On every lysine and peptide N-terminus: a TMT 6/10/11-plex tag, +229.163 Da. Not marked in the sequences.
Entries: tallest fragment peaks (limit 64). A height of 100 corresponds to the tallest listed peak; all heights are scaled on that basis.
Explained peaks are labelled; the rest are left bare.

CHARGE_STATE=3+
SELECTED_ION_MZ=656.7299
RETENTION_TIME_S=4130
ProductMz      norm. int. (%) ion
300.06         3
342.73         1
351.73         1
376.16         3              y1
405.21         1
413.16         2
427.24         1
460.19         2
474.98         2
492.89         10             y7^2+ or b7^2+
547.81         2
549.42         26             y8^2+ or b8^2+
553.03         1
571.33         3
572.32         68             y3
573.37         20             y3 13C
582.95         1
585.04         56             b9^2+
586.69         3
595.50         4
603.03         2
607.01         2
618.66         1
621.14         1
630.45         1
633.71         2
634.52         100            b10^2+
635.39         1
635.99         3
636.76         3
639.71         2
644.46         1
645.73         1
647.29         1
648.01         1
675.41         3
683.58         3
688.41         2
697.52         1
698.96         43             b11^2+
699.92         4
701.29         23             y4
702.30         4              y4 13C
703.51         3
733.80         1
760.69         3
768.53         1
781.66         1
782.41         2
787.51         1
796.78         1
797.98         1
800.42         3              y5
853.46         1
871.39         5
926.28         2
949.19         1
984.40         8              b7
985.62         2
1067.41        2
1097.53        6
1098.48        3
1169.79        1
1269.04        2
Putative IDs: {"AVEQDVLIAVEPVK": "99%"}
Formula: C84[13C]8H156N18[15N]2O26 | Precursor error: -1.5 ppm | Explained intensity: 78% | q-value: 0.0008 | Source protein: N-acetylgalactosamine kinase (GALK2, Q01415) | Location: 62-75 | Termini: one end was not made by the enzyme | Residues the ladder does not order: A1-L7, I8-A9, P12-V13

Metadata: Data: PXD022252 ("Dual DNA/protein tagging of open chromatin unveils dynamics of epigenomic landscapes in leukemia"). Material from Homo sapiens was analysed. Experimental condition: material: nuclear lysate; extract: streptavidin enrichment of biotin-tagged chromatin proteins. Peptides were produced with trypsin as the protease. Acquisition: CID on LTQ Orbitrap. Fragment tolerance: 0.5 m/z.